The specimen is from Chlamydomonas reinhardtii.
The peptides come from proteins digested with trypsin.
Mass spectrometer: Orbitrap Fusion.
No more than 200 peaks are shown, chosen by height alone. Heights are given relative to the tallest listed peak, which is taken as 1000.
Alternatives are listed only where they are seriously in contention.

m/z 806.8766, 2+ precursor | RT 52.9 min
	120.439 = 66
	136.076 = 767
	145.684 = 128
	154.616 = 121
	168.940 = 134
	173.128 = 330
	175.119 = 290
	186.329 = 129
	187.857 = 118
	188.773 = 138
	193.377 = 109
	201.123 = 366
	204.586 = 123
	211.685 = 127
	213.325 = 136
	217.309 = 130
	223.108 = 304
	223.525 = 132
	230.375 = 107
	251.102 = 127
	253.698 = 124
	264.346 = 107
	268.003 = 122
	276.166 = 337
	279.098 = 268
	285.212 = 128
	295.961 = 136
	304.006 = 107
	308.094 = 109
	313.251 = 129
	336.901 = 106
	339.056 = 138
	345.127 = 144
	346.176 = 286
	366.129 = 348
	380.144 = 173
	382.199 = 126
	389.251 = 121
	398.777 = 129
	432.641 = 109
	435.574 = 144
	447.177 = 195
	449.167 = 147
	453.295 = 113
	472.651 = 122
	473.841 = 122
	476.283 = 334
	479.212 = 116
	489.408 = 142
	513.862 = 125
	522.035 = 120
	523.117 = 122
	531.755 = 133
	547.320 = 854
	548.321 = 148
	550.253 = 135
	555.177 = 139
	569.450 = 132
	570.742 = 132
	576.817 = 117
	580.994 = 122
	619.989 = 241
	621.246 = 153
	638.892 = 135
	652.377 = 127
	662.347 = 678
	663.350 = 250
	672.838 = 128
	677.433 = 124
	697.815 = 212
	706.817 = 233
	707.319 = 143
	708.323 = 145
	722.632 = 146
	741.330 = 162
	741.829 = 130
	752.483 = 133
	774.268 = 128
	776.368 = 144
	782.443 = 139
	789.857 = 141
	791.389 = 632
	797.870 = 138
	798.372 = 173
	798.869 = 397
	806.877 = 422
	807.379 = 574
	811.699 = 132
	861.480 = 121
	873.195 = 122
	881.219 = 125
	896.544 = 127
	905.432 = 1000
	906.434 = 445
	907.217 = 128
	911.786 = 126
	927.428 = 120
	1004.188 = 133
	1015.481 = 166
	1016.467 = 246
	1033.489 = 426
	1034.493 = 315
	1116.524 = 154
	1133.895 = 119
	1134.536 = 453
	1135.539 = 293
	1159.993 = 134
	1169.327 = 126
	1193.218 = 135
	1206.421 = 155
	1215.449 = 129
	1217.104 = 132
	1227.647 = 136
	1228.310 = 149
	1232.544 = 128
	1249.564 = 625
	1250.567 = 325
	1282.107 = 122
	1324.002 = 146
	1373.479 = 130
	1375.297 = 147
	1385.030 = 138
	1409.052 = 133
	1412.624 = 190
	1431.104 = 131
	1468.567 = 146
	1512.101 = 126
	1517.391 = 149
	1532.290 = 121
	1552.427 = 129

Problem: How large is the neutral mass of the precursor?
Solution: It is 1611.739 Da, since (m/z − 1.00728) × 2 gives that value.

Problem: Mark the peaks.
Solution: y1 175.119, y2 276.166, y3 389.251, y4 476.283, y5 547.320, y6 662.347, y7 791.389, y8 905.432, y9 1033.489, y10 1134.536, y11 1249.564, y12 1412.624, y12(2+) 706.817, b2 201.123, b4 479.212, b6 708.323, y9-H2O 1015.481, y9-NH3 1016.467, y10-H2O 1116.524, y11-NH3 1232.544, y12-H2O(2+) 697.815, y13-H2O(2+) 741.330, b3-H2O 346.176, a2 173.128, prec-H2O(2+) 797.870, prec(2+) 806.877, SY-CO internal 223.108, SY internal 251.102, YD internal 279.098, SYD internal 366.129, YDT internal 380.144, imm(Y) 136.076, y5 M+1 548.321, y6 M+1 663.350, y12(2+) M+1 707.319, y13-H2O(2+) M+1 741.829, prec-H2O(2+) M+1 798.372, prec(2+) M+1 807.379, y8 M+1 906.434, y9 M+1 1034.493, y10 M+1 1135.539, y11 M+1 1250.567

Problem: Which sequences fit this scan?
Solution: LSYDTQNEDASLTR
Confidence in the match: 0.99
Lower-ranked matches: none